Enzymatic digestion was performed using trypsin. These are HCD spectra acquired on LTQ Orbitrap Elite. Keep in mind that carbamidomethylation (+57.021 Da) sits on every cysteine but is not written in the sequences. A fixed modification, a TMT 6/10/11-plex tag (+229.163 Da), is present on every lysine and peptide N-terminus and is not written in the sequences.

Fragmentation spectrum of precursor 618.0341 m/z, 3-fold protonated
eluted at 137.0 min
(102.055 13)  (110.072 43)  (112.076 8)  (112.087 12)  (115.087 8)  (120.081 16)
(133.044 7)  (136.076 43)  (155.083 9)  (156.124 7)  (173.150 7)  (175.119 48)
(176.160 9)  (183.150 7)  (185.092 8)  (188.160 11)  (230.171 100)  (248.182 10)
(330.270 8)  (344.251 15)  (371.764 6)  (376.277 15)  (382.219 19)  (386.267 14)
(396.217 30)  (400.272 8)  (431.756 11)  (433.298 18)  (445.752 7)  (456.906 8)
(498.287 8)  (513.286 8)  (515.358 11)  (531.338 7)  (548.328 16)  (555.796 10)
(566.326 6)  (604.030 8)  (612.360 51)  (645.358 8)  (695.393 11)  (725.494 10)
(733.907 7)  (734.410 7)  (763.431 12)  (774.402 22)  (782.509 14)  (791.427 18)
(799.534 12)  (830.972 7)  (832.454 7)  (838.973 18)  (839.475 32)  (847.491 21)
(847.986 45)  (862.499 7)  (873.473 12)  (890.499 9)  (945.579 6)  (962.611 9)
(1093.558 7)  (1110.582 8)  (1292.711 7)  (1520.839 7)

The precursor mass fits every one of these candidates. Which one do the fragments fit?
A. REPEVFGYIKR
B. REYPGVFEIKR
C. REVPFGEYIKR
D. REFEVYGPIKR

REFEVYGPIKR, candidate D. Looking at matched b and y ions, we get 5 for A, 5 for B, 4 for C and 15 for D.

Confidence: almost certain, 99%
Identified fragments:
intact tag	230.171
parent-NH3+++	612.360
y1	175.119
Y immonium	136.076
b10++	839.475
b4++	396.217
b4-NH3	774.402
b4	791.427
F immonium	120.081
y5-NH3	782.509
b1	386.267
E immonium	102.055
R-NH3 immonium	112.087
y5	799.534
a4	763.431
b5-NH3	873.473
y2-NH3	515.358
b7++	555.796
y4-NH3	725.494
GP internal	155.083
b5	890.499
y6	962.611
y5++	400.272
b2-NH3	498.287
b7	1110.582
b3-NH3	645.358
y10++ isotope	734.410
a5	862.499
y10++	733.907
b10-NH3++	830.972
y7++	531.338
b5++	445.752
b7-NH3	1093.558
y4++	371.764
y6-NH3	945.579